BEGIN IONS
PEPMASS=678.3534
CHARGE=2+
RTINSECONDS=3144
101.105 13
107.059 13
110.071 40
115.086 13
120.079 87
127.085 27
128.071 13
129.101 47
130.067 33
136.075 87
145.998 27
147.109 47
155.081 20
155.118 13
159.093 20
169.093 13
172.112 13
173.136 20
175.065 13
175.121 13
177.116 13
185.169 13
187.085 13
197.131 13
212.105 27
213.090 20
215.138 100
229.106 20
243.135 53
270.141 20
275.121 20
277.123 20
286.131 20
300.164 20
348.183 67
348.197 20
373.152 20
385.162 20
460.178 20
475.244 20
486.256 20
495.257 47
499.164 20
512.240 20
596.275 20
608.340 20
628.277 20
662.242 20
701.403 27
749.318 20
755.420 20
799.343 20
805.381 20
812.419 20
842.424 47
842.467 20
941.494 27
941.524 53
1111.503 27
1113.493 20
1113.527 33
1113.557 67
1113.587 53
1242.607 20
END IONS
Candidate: LEGDVSFLFGSGK - 99%
Molecular formula: C62H94N14O20 | Theoretical neutral mass: 1354.6769 Da | Precursor error: +11.3 ppm | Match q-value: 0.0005 | Measured neutral mass: 1354.692 Da | Residues whose order the peaks leave open: G3-D4, G10-K13
Explained peaks: 348.183 y4, 495.257 y5, 608.340 y6, 755.420 y7, 842.424 y8, 941.524 y9, 1113.557 y11, 1242.607 y12, 243.135 b2, 129.101 y1-H2O, 215.138 a2, 120.079 immonium F

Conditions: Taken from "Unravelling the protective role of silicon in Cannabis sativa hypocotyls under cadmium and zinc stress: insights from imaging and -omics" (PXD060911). This one is from Cannabis sativa. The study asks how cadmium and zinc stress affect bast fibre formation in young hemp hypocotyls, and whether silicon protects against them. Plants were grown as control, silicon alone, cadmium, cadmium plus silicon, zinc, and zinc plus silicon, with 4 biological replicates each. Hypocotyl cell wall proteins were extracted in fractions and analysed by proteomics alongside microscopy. Conditions of this sample: material: hypocotyl; treatment: cadmium + silicon. The peptides come from proteins digested with trypsin. Tandem mass spectra were obtained on TripleTOF 6600 by means of CID fragmentation.